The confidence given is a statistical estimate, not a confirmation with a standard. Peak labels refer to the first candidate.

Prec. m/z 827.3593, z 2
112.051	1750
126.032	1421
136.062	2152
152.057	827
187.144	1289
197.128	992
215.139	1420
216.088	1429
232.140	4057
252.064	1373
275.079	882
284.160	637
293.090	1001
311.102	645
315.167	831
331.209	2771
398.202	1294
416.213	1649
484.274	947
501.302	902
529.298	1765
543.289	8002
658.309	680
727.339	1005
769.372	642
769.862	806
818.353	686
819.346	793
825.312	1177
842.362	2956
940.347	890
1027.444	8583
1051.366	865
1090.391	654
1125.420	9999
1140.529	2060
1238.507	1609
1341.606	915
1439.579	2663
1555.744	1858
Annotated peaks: 232.140: y2 +GR; 331.209: y3 +V; 543.289: y5 +PD; 658.309: y6 +D; 825.312: y7 +S[+79.9663]; 940.347: y8 +D; 1125.420: y10 +GQ; 1238.507: y11 +L; 1439.579: y13 +SN; 215.139: b2 +LT; 416.213: b4 +SN; 529.298: b5 +L; 727.339: y7-H3PO4; 842.362: y8-H3PO4; 1051.366: y9-NH3; 1027.444: y10-H3PO4; 1140.529: y11-H3PO4; 1341.606: y13-H3PO4; 197.128: b2-H2O; 284.160: b3-H2O; 398.202: b4-H2O; 187.144: a2; 501.302: a5; 818.353: parent-H2O++; 315.167: int. SNL
Assignment: LTSNLGQDS[+79.9663]DPDVGR, high
PTMs: phosphorylation on S9
Intensity explained: 78%
Source protein: Kinesin motor domain-containing protein (A0A913YFG9)
Neutral mass: 1652.704 Da
Residues whose order the peaks leave open: L1-T2, S3-N4, G6-Q7, P11-D12, G14-R15

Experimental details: Sample organism: Exaiptasia diaphana. Sample details: material: whole anemones; extract: TiO2 phosphopeptide enrichment after high pH fractionation. Digestion of the proteins employed trypsin. Peaks come from MaxQuant's processed lists, in which most multiply charged fragments are given as 1+.